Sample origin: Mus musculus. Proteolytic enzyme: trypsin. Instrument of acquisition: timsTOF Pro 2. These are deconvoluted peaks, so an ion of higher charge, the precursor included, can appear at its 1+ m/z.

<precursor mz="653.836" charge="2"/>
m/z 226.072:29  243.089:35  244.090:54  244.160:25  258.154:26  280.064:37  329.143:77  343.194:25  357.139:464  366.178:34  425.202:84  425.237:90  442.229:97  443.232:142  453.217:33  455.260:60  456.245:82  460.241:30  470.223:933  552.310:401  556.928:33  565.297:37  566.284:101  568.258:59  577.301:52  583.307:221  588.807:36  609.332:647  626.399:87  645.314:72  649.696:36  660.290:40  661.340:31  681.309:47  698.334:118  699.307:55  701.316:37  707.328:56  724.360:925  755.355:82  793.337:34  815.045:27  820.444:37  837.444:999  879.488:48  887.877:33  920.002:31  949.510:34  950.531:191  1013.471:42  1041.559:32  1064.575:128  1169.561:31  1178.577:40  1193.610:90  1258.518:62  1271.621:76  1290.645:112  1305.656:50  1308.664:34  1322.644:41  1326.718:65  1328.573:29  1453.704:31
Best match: (+42.01)-AENLLDGPPNPK
Match confidence: almost certain
Mods: acetylation on the N-terminus
Chemical formula: C57H91N15O20
Explained intensity: 76%
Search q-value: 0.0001
Annotated peaks: 244.090 int EN; 329.143 a3; 357.139 b3; 366.178 int GPPN; 442.229 a4; 455.260 y4; 456.245 int NLLD; 470.223 b4; 552.310 y5; 565.297 b5-H2O; 566.284 b5-NH3; 583.307 b5; 609.332 y6; 645.314 p-NH3++; 681.309 b6-NH3; 698.334 b6; 707.328 y7-NH3; 724.360 y7; 755.355 b7; 837.444 y8; 950.531 y9; 1064.575 y10; 1193.610 y11